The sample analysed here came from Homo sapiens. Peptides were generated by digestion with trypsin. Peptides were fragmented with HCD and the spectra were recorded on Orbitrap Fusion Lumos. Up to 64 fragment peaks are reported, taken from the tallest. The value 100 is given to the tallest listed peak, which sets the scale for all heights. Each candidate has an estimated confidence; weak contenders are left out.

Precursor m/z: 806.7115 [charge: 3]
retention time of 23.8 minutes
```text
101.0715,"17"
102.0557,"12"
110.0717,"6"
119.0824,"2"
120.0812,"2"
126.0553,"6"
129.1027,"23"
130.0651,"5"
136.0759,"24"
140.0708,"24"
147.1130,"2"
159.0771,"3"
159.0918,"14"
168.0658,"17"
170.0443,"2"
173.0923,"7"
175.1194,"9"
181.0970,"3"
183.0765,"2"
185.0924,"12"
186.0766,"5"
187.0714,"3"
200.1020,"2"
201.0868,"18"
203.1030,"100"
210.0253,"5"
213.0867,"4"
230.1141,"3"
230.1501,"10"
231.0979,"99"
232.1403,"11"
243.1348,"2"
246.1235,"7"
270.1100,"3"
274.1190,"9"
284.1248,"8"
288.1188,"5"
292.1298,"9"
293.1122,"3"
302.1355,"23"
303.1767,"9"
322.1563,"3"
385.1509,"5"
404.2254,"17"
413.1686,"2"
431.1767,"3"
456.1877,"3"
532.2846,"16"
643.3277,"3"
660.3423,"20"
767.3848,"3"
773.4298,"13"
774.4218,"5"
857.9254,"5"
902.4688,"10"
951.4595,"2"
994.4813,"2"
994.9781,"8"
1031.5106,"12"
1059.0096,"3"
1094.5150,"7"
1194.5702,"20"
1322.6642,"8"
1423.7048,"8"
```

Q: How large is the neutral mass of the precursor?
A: Applying (m/z − 1.00728) × 3 yields 2417.113 Da.

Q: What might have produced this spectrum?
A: TEAESWYQTKYEELQQTAGR
How sure: 99%

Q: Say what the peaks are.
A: y(1) = 175.12 | y(2) = 232.14 | y(3) = 303.18 | y(4) = 404.23 | y(5) = 532.28 | y(6) = 660.34 | y(7) = 773.43 | y(8) = 902.47 | y(9) = 1031.51 | y(10) = 1194.57 | y(11) = 1322.66 | y(12) = 1423.70 | y(14)^2 = 857.93 | y(16)^2 = 994.48 | y(17)^2 = 1059.01 | y(18)^2 = 1094.52 | b(2) = 231.10 | b(3) = 302.14 | b(4) = 431.18 | y(6)-NH3^2 = 322.16 | y(13)-H2O^2 = 767.38 | b(2)-H2O = 213.09 | b(3)-H2O = 284.12 | b(4)-H2O = 413.17 | a(2) = 203.10 | TA internal = 173.09 | EA-H2O internal = 183.08 | EA internal = 201.09 | QT internal = 230.11 | TK internal = 230.15 | EL internal = 243.13 | SW-CO internal = 246.12 | AES-H2O internal = 270.11 | SW internal = 274.12 | AES internal = 288.12 | YQ internal = 292.13 | YE internal = 293.11 | immonium Q = 101.07 | immonium E = 102.06 | immonium Y = 136.08 | immonium W = 159.09

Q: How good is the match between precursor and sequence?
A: The theoretical value, m/z 806.7118, yields a relative error of -0.4 ppm.

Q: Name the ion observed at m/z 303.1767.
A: The identity of the m/z 303.1767 peak is y(3): the last 3 residues (AGR), charge 1+.

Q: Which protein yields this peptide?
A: Keratin, type II cytoskeletal 5 (KRT5, P13647), residues 355 to 374.